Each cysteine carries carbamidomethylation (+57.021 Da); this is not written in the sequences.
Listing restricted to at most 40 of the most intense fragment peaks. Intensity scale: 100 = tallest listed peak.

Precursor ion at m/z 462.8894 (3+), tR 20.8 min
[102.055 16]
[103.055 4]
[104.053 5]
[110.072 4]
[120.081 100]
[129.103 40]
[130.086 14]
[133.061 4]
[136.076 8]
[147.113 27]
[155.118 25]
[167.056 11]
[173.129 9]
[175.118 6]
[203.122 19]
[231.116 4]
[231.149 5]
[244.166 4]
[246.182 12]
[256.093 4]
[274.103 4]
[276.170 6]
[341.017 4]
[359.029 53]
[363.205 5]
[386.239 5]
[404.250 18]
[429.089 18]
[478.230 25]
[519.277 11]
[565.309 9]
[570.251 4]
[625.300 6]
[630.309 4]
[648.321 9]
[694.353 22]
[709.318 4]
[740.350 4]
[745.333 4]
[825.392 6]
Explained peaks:
  147.113 y1
  246.182 y2
  404.250 y4
  519.277 y5
  648.321 y6
  276.170 b2
  363.205 b3
  478.230 b4
  625.300 b5
  129.103 y1-H2O
  130.086 y1-NH3
  386.239 y4-H2O
  630.309 y6-H2O
  745.333 y7-NH3
  256.093 DGT-H2O internal
  274.103 DGT internal
  102.055 immonium E
  120.081 immonium F
Putative peptide: KFSDFNEDGTVK - near certain, 99%
Calculated mass: 1385.6463 Da
Precursor error: +0.0 ppm
Backbone bonds with an ion: 9 of 11
Order not shown by the fragments: K1-F2, G9-T10

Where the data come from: Digest: trypsin. MS/MS on Q Exactive HF, fragmentation by HCD.